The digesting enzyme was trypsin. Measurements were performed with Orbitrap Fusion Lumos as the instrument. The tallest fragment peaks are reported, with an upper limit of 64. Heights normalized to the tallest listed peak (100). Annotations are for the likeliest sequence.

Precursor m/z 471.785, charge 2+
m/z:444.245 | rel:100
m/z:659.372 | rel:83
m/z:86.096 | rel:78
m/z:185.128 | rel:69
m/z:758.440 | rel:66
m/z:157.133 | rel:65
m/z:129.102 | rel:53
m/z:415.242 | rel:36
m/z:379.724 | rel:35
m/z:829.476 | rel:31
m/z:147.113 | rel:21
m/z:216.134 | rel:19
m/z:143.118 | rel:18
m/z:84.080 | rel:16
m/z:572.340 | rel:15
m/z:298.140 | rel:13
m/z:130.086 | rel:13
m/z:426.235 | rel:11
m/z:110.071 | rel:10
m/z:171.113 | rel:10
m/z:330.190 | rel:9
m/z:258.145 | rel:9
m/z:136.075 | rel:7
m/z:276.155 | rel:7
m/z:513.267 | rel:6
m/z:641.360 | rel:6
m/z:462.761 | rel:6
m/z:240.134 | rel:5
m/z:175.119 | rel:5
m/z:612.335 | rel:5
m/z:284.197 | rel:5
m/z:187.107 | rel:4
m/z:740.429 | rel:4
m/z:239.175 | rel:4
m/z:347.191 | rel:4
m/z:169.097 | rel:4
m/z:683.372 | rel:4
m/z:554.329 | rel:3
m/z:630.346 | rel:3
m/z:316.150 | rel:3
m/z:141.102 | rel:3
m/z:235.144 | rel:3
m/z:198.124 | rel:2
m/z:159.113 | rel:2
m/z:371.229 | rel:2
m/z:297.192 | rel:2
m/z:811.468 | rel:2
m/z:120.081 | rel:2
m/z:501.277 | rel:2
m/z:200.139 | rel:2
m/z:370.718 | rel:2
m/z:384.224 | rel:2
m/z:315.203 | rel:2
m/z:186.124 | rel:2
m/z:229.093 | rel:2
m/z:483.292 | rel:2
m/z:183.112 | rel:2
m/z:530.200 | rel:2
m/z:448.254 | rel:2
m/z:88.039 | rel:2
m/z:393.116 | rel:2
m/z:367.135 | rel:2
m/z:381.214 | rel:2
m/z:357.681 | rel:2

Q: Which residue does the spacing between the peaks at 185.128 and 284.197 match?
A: The spacing comes out at 99.069. That corresponds to valine (V), residue mass 99.068.

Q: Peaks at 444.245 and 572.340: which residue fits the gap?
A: Between the peaks lies a gap of 128.095, matching lysine (K), for which the residue mass is 128.095.

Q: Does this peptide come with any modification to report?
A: None to report.

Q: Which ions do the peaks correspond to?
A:
- y1 +K, 147.113
- y2 +E, 276.155
- y3 +A, 347.191
- y4 +P, 444.245
- y5 +K, 572.340
- y6 +S, 659.372
- y6++, 330.190
- y7 +V, 758.440
- y7++, 379.724
- y8 +A, 829.476
- y8++, 415.242
- b2 +LA, 185.128
- b3 +V, 284.197
- b4 +S, 371.229
- y1-H2O, 129.102
- y1-NH3, 130.086
- y2-H2O, 258.145
- y4-H2O, 426.235
- y5-H2O, 554.329
- y6-H2O, 641.360
- y7-H2O, 740.429
- y7-H2O++, 370.718
- y8-H2O, 811.468
- a2, 157.133
- int PA-CO, 141.102
- int AV-CO, 143.118
- int VS-CO, 159.113
- int PA, 169.097
- int AV, 171.113
- int VS, 187.107
- int SK-H2O, 198.124
- int SK, 216.134
- int KPA, 297.192
- int PAE, 298.140
- int VSK, 315.203
- int SKPA, 384.224
- imm(K-NH3), 84.080
- imm(L/I), 86.096

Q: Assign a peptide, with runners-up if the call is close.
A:
#1 LAVSKPAEK [very strong, 99%]

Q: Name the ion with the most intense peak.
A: The annotation at m/z 444.245 is y4, which stands for the last 4 residues (PAEK), charge 1+.

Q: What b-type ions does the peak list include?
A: b2, b3 and b4.